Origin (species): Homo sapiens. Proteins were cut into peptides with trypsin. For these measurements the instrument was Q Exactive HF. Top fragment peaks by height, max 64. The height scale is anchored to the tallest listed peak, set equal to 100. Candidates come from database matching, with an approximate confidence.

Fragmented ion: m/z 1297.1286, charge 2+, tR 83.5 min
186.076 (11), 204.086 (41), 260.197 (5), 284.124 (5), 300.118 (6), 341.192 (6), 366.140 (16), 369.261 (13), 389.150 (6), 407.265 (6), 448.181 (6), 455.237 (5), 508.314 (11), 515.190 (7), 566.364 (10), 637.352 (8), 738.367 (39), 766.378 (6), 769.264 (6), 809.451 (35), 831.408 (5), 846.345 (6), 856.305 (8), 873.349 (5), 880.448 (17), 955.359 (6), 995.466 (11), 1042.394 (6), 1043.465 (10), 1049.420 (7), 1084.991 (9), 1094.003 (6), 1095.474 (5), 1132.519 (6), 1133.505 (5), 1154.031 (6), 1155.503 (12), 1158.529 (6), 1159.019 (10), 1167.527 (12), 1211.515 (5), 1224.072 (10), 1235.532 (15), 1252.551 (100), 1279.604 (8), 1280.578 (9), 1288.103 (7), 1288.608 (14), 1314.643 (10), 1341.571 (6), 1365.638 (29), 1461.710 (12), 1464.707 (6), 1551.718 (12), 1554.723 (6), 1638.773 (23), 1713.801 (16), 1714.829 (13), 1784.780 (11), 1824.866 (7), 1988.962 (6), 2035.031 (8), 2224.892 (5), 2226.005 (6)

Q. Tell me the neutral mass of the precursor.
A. (m/z − 1.00728) × 2 = 2592.243 Da.

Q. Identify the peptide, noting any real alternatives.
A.
1. LVRPEVDVMCTAFHDNEETFLK, 0.99

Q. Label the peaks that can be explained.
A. y2+ = 260.197, b3+ = 369.261, y3+ = 407.265, y4+ = 508.314, y5+ = 637.352, b7+ = 809.451, y7+ = 880.448, y8+ = 995.466, b18++ = 1043.465, b19-H2O++ = 1084.991, b19++ = 1094.003, y9+ = 1132.519, b20-H2O++ = 1158.529, b20-NH3++ = 1159.019, b20++ = 1167.527, b21++ = 1224.072, y10+ = 1279.604, parent-H2O++ = 1288.103, parent-NH3++ = 1288.608, b12+ = 1314.643, b13+ = 1461.710, b15+ = 1713.801, y15+ = 1784.780

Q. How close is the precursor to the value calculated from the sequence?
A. m/z calculated: 1297.1249. Resulting error: +2.9 ppm.

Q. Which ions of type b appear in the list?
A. b3, b7, b12, b13, b15, b18, b19, b20 and b21.

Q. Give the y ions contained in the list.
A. y2, y3, y4, y5, y7, y8, y9, y10 and y15.

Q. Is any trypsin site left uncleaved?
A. It has none.